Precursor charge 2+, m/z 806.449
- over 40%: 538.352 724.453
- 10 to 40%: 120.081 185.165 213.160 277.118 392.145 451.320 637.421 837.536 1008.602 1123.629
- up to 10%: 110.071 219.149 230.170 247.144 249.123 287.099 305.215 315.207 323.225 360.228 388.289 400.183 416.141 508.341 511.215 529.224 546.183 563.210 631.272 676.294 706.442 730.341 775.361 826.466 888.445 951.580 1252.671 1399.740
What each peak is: 451.320 = y1 +K(tmtpro), 538.352 = y2 +S, 637.421 = y3 +V, 724.453 = y4 +S, 837.536 = y5 +I, 951.580 = y6 +N, 1008.602 = y7 +G, 1123.629 = y8 +D, 1252.671 = y9 +E, 1399.740 = y10 +F, 213.160 = b2 +IV, 360.228 = b3 +F, 775.361 = b7, 888.445 = b8 +I, 706.442 = y4-H2O, 185.165 = a2, 219.149 = internal VF-CO, 247.144 = internal VF, 249.123 = internal FE-CO, 277.118 = internal FE, 287.099 = internal DGN, 392.145 = internal FED, 400.183 = internal DGNI, 416.141 = internal EDGN, 120.081 = immonium F, 305.215 = whole tag
Call: IVFEDGNISVSK(tmtpro), probability 0.99
Mods: a TMTpro tag on K12 | Molecular formula: C66[13C]7H119N15[15N]2O23 | Monoisotopic mass: 1610.8840 Da | Matched intensity: 86% | Cleavages seen: 10 of 11 | Protein match: Dihydropyrimidinase-related protein 1 (Crmp1, Q62950) | Protein positions: 452-463

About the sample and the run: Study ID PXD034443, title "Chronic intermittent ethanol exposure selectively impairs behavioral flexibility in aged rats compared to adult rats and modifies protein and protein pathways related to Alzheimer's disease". Sample species: Rattus norvegicus. Recorded for this sample: material: hippocampus; time: young adult (8 weeks old at start); tmt mix: ethanol gavage and water gavage rats; fraction: 22. Protease: trypsin. Analysis was carried out on Q Exactive HF.